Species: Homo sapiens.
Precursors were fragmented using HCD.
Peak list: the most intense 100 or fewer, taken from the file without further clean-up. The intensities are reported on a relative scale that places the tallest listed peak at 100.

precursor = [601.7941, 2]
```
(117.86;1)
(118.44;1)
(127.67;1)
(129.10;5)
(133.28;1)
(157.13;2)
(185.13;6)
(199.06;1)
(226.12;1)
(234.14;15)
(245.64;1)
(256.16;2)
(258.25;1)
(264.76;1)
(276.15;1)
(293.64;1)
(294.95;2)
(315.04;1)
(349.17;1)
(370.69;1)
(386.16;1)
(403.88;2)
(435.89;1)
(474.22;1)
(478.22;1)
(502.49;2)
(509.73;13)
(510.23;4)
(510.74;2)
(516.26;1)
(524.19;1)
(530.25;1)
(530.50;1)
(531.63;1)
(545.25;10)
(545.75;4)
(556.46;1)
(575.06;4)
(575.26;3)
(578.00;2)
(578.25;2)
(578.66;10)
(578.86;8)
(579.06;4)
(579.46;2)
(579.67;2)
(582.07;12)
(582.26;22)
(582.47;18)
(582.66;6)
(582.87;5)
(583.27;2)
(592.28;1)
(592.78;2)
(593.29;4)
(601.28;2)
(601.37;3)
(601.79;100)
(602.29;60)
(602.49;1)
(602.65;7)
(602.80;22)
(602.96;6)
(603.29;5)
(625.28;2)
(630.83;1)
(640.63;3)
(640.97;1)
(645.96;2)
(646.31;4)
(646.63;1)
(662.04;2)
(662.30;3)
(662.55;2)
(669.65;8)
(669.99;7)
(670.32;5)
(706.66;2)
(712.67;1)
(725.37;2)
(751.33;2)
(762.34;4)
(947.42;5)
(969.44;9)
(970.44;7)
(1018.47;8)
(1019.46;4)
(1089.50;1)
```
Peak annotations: 601.79 prec(2+), 602.29 prec(2+) 13C, 234.14 y2, 509.73 y9(2+), 545.25 y10(2+), 969.44 b9, 1018.47 y9, 970.44 b9 13C, 185.13 b2, 129.10 y1-H2O, 947.42 y8, 593.29 prec-NH3(2+), 545.75 y10(2+) 13C, 510.23 y9(2+) 13C, 762.34 y6, 592.78 prec-H2O(2+), 625.28 y5, 510.74 y9(2+) 13C2, 256.16 b3, 725.37 b7, 157.13 a2, 474.22 y8(2+), 1089.50 y10, 349.17 y3, 478.22 y4
Likeliest peptide: IAAGQHFEDSK
Estimated probability: 99%
Lower-ranked matches: none
Modified residues: none
Calculated mass: 1201.5728 Da
Error: +0.7 ppm